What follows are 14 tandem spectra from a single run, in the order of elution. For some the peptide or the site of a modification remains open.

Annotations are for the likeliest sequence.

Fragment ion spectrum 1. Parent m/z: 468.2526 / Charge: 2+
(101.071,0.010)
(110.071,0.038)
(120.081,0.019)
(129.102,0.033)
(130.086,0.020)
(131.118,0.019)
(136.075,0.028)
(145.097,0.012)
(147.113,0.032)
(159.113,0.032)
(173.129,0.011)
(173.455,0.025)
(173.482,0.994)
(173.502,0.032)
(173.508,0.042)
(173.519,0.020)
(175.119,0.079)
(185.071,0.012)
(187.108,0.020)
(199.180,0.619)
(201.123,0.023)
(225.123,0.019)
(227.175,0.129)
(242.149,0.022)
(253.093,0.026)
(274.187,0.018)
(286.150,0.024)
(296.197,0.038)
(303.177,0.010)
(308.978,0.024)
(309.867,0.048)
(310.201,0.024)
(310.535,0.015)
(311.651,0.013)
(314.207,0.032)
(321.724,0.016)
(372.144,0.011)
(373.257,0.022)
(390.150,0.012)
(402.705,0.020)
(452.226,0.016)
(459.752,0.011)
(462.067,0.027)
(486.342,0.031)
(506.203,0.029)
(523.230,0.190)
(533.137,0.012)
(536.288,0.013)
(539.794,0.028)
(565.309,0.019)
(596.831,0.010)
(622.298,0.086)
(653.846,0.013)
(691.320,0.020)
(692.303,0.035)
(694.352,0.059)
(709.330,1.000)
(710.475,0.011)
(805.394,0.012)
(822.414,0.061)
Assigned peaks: 709.330 -> y6, 199.180 -> a2, 523.230 -> y4, 227.175 -> b2, 622.298 -> y5, 175.119 -> y1, 822.414 -> y7, 296.197 -> b3-18, 692.303 -> y6-17, 314.207 -> b3, 159.113 -> int. SV-28, 506.203 -> y4-17, 286.150 -> y2-17, 201.123 -> int. IS, 402.705 -> y7-18^2, 691.320 -> y6-18, 187.108 -> int. SV, 311.651 -> y5^2, 805.394 -> y7-17, 173.129 -> int. IS-28, 101.071 -> immonium Q, 303.177 -> y2
Best match: IISVGM[+31.9898]QR [good, 90%]
Elemental formula: C38H70N12O13S; Precursor error: +0.0 ppm; Share of listed intensity explained: 58%; Bond coverage: 6 of 7; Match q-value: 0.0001

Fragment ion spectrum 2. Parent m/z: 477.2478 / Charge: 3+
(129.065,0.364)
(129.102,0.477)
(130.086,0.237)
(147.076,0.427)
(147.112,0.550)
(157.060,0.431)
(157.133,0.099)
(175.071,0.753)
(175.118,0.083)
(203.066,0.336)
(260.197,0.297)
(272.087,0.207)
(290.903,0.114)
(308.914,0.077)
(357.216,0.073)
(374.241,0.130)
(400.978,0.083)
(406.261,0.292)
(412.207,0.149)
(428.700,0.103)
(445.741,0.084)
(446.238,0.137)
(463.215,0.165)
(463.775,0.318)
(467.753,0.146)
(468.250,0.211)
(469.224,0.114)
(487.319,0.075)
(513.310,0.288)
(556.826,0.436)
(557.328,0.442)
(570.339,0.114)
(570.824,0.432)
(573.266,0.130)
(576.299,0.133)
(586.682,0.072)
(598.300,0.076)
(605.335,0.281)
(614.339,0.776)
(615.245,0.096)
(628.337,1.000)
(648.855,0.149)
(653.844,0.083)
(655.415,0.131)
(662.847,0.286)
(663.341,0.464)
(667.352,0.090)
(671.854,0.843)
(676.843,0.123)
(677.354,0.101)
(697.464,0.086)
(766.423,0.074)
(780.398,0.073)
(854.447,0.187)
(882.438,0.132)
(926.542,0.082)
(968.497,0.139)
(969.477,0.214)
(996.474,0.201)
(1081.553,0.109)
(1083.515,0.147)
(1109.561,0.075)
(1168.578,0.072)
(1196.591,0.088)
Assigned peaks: 628.337 -> y11^2, 671.854 -> y12^2, 175.071 -> b2, 147.112 -> y1, 129.102 -> y1-18, 663.341 -> y12-17^2, 570.824 -> y10^2, 157.060 -> b2-18, 147.076 -> a2, 203.066 -> int. SD, 463.775 -> y8^2, 260.197 -> y2, 406.261 -> y7^2, 513.310 -> y9^2, 662.847 -> y12-18^2, 130.086 -> y1-17, 272.087 -> b3-18, 655.415 -> y6, 374.241 -> y3, 926.542 -> y8, 357.216 -> y3-17
Best match: SSDS[+27.9949]VDRPALNLK [fair, 75%] or SS[+27.9949]DSVDRPALNLK [speculative, 10%]

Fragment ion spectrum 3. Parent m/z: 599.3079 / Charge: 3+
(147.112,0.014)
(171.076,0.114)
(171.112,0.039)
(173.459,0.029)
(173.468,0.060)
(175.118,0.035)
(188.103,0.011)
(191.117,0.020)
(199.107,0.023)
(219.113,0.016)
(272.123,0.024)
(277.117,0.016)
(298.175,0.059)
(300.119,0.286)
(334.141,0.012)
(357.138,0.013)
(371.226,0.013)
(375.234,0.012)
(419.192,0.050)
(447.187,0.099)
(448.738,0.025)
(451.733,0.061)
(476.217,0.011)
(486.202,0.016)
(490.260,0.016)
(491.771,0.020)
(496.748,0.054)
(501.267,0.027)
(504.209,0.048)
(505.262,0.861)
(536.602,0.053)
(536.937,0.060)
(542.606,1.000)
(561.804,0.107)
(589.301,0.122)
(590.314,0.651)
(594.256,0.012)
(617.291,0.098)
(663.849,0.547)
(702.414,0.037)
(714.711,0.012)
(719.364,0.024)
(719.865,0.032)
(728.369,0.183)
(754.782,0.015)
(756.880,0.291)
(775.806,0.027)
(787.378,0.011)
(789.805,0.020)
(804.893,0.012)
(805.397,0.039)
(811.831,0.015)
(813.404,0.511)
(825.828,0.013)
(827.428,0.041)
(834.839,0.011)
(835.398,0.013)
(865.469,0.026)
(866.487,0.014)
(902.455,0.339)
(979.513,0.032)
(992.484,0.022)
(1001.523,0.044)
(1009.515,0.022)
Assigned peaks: 542.606 -> y16^3, 505.262 -> y10^2, 590.314 -> y12^2, 663.849 -> y13^2, 813.404 -> y16^2, 756.880 -> y15^2, 300.119 -> int. P[+15.9949]GE, 728.369 -> y14^2, 589.301 -> a6, 171.076 -> int. P[+15.9949]G, 561.804 -> y11^2, 447.187 -> int. P[+15.9949]GEF, 617.291 -> b6, 496.748 -> y10-17^2, 504.209 -> int. P[+15.9949]GEFG, 171.112 -> b2, 175.118 -> y1, 719.865 -> y14-18^2 isotope, 448.738 -> y9^2, 719.364 -> y14-18^2, 1009.515 -> y10, 992.484 -> y10-17, 277.117 -> int. EF, 804.893 -> y16-17^2, 334.141 -> int. GEF
Best match: GIP[+15.9949]GEFGLP[+15.9949]GPAGPRGER [fair, 75%]

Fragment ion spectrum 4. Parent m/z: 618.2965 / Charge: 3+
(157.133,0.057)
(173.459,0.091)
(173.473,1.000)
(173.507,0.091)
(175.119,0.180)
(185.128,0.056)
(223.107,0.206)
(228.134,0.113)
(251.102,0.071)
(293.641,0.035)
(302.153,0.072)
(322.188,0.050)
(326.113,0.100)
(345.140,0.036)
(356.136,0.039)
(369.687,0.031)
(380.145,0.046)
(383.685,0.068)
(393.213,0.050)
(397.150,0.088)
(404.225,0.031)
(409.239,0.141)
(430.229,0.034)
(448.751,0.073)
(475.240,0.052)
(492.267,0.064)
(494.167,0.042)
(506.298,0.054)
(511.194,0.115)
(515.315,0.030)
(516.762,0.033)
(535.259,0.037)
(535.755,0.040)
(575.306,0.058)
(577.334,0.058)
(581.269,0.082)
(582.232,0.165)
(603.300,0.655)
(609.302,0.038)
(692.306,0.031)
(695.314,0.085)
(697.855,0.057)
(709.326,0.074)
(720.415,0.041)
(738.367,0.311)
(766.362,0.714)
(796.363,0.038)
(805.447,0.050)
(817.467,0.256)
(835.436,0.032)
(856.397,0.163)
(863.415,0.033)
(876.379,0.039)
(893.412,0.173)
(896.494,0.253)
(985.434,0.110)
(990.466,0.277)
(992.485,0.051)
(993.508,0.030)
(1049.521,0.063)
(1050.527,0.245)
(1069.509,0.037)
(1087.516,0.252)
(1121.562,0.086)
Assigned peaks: 766.362 -> b6, 603.300 -> b5, 738.367 -> a6, 990.466 -> y9, 1087.516 -> y10, 175.119 -> y1, 893.412 -> y8, 582.232 -> y5, 511.194 -> y4, 326.113 -> y2, 397.150 -> y3, 695.314 -> y6, 302.153 -> b5^2, 383.685 -> b6^2, 577.334 -> int. PPPTLA, 575.306 -> a5, 157.133 -> int. LA-28, 185.128 -> int. LA, 506.298 -> int. PPPTL, 475.240 -> b4, 393.213 -> int. PPPT, 494.167 -> y4-17, 535.755 -> y10-17^2, 796.363 -> y7, 1069.509 -> y10-18, 535.259 -> y10-18^2, 293.641 -> b5-17^2, 863.415 -> b7
Best match: RGFNQYPPPTLANAC[+47.9847]R [good, 90%]
Elemental formula: C79H121N25O25S; Precursor error: -0.5 ppm; Share of listed intensity explained: 50%; Bond coverage: 12 of 15; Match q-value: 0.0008

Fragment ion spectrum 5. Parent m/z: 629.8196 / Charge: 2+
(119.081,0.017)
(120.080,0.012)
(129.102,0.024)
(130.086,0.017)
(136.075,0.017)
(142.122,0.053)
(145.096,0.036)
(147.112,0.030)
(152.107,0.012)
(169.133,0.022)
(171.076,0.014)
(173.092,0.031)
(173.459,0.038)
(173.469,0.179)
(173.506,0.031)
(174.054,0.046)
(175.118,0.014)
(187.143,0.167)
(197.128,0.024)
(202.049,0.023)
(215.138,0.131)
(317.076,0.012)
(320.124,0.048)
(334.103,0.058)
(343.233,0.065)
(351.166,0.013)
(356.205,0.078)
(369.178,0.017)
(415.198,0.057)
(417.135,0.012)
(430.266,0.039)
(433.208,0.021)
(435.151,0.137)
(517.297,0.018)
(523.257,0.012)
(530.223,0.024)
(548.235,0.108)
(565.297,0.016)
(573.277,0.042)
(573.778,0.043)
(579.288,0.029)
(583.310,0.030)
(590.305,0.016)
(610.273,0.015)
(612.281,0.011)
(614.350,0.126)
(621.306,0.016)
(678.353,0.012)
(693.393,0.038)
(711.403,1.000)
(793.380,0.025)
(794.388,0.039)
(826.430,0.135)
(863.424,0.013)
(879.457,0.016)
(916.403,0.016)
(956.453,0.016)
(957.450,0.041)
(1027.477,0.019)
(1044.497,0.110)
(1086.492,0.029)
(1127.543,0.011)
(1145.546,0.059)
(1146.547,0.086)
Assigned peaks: 711.403 -> y7, 187.143 -> a2, 435.151 -> int. TW[+31.9898]D, 826.430 -> y8, 215.138 -> b2, 614.350 -> y6, 1044.497 -> y9, 548.235 -> b4, 356.205 -> y7^2, 343.233 -> y3, 1145.546 -> y10, 334.103 -> int. W[+31.9898]D, 415.198 -> b3-18, 320.124 -> int. TW[+31.9898], 573.778 -> y10^2 isotope, 573.277 -> y10^2, 430.266 -> y4, 693.393 -> y7-18, 147.112 -> y1, 197.128 -> b2-18, 129.102 -> y1-18, 530.223 -> b4-18, 433.208 -> b3, 1027.477 -> y9-17, 517.297 -> y5, 130.086 -> y1-17, 369.178 -> int. PPSS, 565.297 -> int. PPSSPV, 916.403 -> b8, 621.306 -> precursor-17^2, 1127.543 -> y10-18
Best match: ITW[+31.9898]DPPSSPVK [good, 90%]
Elemental formula: C57H87N13O19; Precursor error: +0.4 ppm; Share of listed intensity explained: 73%; Bond coverage: 9 of 10; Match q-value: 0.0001

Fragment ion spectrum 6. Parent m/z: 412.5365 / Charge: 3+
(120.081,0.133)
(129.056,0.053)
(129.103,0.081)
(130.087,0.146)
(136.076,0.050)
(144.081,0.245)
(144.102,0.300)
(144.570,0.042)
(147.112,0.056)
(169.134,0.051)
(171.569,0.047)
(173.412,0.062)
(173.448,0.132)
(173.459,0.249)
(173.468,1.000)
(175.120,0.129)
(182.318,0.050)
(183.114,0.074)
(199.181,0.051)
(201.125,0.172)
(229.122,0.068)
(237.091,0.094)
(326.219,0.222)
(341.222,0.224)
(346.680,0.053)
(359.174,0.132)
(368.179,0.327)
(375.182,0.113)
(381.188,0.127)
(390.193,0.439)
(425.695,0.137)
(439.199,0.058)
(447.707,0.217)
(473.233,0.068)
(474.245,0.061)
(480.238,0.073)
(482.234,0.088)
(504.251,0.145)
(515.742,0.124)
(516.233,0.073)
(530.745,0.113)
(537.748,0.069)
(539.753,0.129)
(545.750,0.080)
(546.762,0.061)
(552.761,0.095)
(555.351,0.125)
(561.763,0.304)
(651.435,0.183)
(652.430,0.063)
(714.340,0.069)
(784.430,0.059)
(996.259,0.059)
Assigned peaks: 447.707 -> y7^2, 201.125 -> a2, 130.087 -> y1-17, 504.251 -> y8^2, 129.103 -> y1-18, 229.122 -> b2, 439.199 -> y7-17^2, 147.112 -> y1, 346.680 -> y5^2
Best match: EVLSDP[+15.9949]EM[+15.9949]RK [speculative, 35%]

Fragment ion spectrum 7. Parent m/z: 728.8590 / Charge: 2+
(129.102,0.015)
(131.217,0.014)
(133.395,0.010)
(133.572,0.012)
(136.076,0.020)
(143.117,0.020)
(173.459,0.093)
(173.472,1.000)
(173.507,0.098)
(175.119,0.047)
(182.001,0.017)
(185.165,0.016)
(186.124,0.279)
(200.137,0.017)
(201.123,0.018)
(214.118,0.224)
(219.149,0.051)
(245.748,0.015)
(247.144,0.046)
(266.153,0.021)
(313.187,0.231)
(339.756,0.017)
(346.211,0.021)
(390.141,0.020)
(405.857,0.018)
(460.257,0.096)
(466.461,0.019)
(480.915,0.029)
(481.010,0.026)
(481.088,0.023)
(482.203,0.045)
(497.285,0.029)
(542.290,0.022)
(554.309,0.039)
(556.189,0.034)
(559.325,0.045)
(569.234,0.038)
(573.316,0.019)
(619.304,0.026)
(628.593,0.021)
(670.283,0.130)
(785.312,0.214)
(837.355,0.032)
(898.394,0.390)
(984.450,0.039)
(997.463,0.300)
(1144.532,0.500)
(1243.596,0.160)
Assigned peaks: 1144.532 -> y10, 898.394 -> y8, 997.463 -> y9, 186.124 -> a2, 313.187 -> b3, 214.118 -> b2, 785.312 -> y7, 1243.596 -> y11, 670.283 -> y6, 460.257 -> b4, 219.149 -> int. VF-28, 175.119 -> y1, 247.144 -> int. VF, 559.325 -> b5, 482.203 -> y4, 569.234 -> y5, 346.211 -> int. VVF
Best match: NVVFVIDTSGSM[+31.9898]R [good, 85%]
Elemental formula: C61H101N17O22S; Precursor error: +0.5 ppm; Share of listed intensity explained: 61%; Bond coverage: 9 of 12; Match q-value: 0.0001

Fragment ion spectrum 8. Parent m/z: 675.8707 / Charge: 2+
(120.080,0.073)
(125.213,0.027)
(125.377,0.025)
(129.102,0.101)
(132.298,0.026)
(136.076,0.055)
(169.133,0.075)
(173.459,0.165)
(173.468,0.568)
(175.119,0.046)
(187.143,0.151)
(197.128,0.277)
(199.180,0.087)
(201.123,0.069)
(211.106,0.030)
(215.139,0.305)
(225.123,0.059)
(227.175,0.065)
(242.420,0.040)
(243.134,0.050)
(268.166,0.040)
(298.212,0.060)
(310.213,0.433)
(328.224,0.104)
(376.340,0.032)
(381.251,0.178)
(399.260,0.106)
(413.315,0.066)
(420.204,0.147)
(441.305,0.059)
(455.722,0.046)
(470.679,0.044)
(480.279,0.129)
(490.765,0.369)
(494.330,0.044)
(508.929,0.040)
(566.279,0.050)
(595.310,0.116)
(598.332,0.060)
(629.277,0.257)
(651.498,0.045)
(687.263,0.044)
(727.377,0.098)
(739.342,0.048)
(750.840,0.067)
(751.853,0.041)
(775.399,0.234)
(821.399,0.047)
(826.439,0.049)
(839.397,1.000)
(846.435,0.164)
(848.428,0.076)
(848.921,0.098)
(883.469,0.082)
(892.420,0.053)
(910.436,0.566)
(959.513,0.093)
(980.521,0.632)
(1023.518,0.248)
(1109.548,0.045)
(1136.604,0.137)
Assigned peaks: 839.397 -> y7, 910.436 -> y8, 310.213 -> b3-18, 215.139 -> b2, 197.128 -> b2-18, 1023.518 -> y9, 775.399 -> y7-64, 846.435 -> y8-64, 187.143 -> a2, 420.204 -> y7^2, 1136.604 -> y10, 480.279 -> y4, 595.310 -> y5, 399.260 -> int. TLLA, 328.224 -> b3, 129.102 -> y1-18, 199.180 -> int. LL-28, 120.080 -> immonium F, 413.315 -> a4, 227.175 -> int. LL, 298.212 -> int. LLA, 441.305 -> b4, 892.420 -> y8-18, 455.722 -> y8^2, 494.330 -> b5-18
Best match: LTLLAPM[+15.9949]N[+0.9840]SVFK [tentative, 60%] or LTLLAP[+15.9949]MN[+0.9840]SVFK [speculative, 35%]

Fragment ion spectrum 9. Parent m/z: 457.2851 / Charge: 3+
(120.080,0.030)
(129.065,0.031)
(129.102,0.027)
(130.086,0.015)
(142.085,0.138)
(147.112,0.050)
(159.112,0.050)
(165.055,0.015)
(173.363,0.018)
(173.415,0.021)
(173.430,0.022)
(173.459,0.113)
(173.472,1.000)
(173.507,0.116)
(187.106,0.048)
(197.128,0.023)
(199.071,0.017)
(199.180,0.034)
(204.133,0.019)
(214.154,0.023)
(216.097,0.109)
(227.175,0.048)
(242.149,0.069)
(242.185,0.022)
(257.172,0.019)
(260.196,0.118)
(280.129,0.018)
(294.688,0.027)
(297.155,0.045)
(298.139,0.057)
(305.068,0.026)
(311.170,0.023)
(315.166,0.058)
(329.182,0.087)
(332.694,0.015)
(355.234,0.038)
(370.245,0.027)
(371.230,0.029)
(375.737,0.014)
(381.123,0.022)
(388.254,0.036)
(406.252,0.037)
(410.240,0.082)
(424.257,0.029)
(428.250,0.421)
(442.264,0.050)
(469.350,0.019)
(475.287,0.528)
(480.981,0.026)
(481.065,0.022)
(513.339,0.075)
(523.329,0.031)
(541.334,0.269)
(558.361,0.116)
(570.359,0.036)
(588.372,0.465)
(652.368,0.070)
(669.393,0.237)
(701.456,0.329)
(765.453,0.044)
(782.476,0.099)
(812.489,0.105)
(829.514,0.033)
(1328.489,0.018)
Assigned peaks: 475.287 -> y4, 588.372 -> y5, 428.250 -> b3, 701.456 -> y6, 541.334 -> b4, 669.393 -> b5, 260.196 -> y2, 216.097 -> int. SQ, 812.489 -> y7-17, 782.476 -> b6, 329.182 -> int. LSQ, 410.240 -> b3-18, 513.339 -> a4, 652.368 -> b5-17, 242.149 -> int. QL, 315.166 -> b2, 298.139 -> b2-17, 442.264 -> int. QLLS, 159.112 -> a1, 147.112 -> y1, 227.175 -> int. LL, 297.155 -> b2-18, 765.453 -> b6-17, 355.234 -> int. QLL, 406.252 -> y7-18^2, 570.359 -> y5-18, 388.254 -> y3, 199.180 -> int. LL-28, 829.514 -> y7, 523.329 -> b4-18, 371.230 -> y3-17, 294.688 -> y5^2, 129.102 -> y1-18, 370.245 -> y3-18, 214.154 -> int. QL-28, 311.170 -> int. LSQ-18, 242.185 -> y2-18, 130.086 -> y1-17
Best match: K[+58.0055]QLLQLLSQIK [fair, 75%]

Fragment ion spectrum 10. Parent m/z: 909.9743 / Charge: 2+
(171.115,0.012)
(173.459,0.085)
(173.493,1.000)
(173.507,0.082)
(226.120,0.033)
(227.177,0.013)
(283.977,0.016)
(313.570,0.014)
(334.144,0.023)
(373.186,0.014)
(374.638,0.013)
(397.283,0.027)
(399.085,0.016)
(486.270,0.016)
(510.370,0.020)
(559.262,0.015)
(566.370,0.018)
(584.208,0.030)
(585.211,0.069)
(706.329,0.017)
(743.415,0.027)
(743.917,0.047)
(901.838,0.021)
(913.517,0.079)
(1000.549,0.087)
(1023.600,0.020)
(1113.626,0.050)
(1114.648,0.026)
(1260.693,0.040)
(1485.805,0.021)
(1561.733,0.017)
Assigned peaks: 1000.549 -> y9, 913.517 -> y8, 1113.626 -> y10, 743.917 -> y13^2 isotope, 1260.693 -> y11, 743.415 -> y13^2, 334.144 -> b3, 1485.805 -> y13, 706.329 -> b6, 559.262 -> b5, 171.115 -> b2
Best match: LGM[+31.9898]PQFLSPEAQSLLR [tentative, 40%]

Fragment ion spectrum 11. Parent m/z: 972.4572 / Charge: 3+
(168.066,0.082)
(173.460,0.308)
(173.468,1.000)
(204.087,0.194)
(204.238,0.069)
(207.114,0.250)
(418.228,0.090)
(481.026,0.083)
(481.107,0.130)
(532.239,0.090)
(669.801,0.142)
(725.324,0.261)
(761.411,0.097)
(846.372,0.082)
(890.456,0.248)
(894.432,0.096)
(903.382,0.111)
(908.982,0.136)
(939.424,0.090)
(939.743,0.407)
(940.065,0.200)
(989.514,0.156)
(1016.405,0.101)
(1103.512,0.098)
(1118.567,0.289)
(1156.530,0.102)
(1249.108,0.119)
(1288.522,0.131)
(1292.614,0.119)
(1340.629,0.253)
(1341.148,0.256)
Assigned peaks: 1118.567 -> y10, 1341.148 -> y23^2, 1340.629 -> b23-18^2, 207.114 -> a2, 890.456 -> y8, 989.514 -> y9, 1292.614 -> y22^2, 1249.108 -> y21^2, 761.411 -> y7, 894.432 -> y23^3, 418.228 -> y4, 846.372 -> b7
Best match: SFPSYYTSHVQ[+0.9840]EEQIEVEETIEAAK [speculative, 35%] or SFPSYYTSHVQEEQ[+0.9840]IEVEETIEAAK [speculative, 35%] or SFPSYYTSHVQEEQIEVEETIEAAK with an M+1 precursor [speculative, 15%]

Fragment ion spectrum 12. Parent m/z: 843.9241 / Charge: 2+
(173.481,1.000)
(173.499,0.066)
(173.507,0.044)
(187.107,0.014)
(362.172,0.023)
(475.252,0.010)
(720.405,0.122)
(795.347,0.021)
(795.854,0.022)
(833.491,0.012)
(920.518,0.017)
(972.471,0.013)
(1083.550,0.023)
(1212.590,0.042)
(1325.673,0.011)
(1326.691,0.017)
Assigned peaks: 720.405 -> y6, 1212.590 -> y10, 362.172 -> b3, 1083.550 -> y9, 920.518 -> y8, 187.107 -> a2, 833.491 -> y7, 1325.673 -> y11, 475.252 -> b4
Best match: DVFLEM[+31.9898]SIPYSVVR [tentative, 40%]

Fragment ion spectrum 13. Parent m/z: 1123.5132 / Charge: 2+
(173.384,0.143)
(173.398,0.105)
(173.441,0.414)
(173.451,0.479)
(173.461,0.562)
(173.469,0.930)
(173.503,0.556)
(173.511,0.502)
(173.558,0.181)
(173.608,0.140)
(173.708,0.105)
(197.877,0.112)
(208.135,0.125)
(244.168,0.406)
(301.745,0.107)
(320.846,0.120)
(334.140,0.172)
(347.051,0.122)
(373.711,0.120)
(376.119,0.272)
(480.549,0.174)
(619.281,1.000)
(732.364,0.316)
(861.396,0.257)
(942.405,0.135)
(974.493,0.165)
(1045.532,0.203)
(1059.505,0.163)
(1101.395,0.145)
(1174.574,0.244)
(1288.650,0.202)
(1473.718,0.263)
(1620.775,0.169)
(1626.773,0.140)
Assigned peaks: 619.281 -> y5, 244.168 -> y2, 732.364 -> y6, 376.119 -> int. PM[+31.9898]D, 1473.718 -> y13, 1174.574 -> y10, 1045.532 -> y9, 334.140 -> int. FGE, 974.493 -> y8
Best match: EYFGEFGEIEAIELPM[+31.9898]DPK [good, 85%]
Elemental formula: C102H148N20O35S; Precursor error: -0.8 ppm; Share of listed intensity explained: 33%; Bond coverage: 7 of 18; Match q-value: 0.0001

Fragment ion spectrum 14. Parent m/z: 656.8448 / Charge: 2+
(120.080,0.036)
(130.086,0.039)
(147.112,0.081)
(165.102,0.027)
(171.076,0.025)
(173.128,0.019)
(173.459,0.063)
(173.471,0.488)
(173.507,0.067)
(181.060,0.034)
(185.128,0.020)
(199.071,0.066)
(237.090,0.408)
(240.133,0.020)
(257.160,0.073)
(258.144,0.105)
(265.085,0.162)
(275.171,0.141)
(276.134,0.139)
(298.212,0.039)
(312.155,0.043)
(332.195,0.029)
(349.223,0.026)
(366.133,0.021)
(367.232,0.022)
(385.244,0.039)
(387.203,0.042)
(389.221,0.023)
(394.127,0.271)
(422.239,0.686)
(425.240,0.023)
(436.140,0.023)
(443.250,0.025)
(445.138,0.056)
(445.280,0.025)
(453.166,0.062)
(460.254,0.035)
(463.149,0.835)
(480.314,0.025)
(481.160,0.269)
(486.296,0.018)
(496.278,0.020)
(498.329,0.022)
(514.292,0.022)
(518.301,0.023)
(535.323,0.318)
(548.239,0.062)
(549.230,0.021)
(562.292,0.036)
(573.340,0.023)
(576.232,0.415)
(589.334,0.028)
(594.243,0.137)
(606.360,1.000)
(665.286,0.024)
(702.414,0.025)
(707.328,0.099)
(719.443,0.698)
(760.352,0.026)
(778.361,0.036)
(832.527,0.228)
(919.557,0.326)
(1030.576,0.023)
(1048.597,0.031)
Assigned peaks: 606.360 -> y5, 463.149 -> b4-18, 719.443 -> y6, 422.239 -> y3, 576.232 -> b5-18, 237.090 -> a2, 919.557 -> y8, 535.323 -> y4, 394.127 -> b3, 481.160 -> b4, 832.527 -> y7, 265.085 -> b2, 275.171 -> y2, 276.134 -> int. FQ, 594.243 -> b5, 258.144 -> y2-17, 707.328 -> b6, 147.112 -> y1, 257.160 -> y2-18, 453.166 -> a4, 130.086 -> y1-17, 385.244 -> int. SLIA, 298.212 -> int. LIA, 778.361 -> b7, 120.080 -> immonium F, 460.254 -> int. AIFQ, 1048.597 -> y9, 332.195 -> int. AIF, 589.334 -> y5-17, 760.352 -> b7-18, 445.280 -> int. IAIF, 443.250 -> int. IESL, 702.414 -> y6-17, 389.221 -> int. IFQ, 518.301 -> y4-17, 366.133 -> a3, 185.128 -> int. IA
Best match: C[+47.9847]IESLIAIFQK [good, 85%]
Elemental formula: C58H97N13O19S; Precursor error: +0.5 ppm; Share of listed intensity explained: 84%; Bond coverage: 9 of 10; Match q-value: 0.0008

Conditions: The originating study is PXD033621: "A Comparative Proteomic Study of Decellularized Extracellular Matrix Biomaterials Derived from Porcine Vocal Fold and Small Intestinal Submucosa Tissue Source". Sampled organism(s): Sus scrofa. Conditions of this sample: material: small intestinal submucosa; treatment: decellularized (commercial). Proteins were subjected to digestion with trypsin. For these measurements the instrument was Orbitrap Fusion.